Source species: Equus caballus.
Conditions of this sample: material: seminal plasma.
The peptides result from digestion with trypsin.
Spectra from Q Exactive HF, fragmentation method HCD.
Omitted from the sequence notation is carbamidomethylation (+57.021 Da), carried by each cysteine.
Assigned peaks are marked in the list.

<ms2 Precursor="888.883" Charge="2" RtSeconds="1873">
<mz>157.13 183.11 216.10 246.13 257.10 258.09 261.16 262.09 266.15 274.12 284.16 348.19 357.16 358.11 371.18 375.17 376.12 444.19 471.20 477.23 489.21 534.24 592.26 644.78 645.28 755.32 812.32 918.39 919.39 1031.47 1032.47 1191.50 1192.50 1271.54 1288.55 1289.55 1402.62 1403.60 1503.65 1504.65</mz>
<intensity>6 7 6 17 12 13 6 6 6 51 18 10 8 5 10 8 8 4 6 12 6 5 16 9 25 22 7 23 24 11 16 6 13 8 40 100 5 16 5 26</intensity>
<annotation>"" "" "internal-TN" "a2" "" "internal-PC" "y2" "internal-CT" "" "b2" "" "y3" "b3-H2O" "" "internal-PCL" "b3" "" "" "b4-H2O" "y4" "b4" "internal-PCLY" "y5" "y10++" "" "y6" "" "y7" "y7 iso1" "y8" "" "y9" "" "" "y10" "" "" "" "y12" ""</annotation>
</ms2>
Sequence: LCTNPCLYYDESNK (99%)
Mods: only the fixed ones
Formula: C75H113N19O27S2
Order not shown by the fragments: L1-C2, N13-K14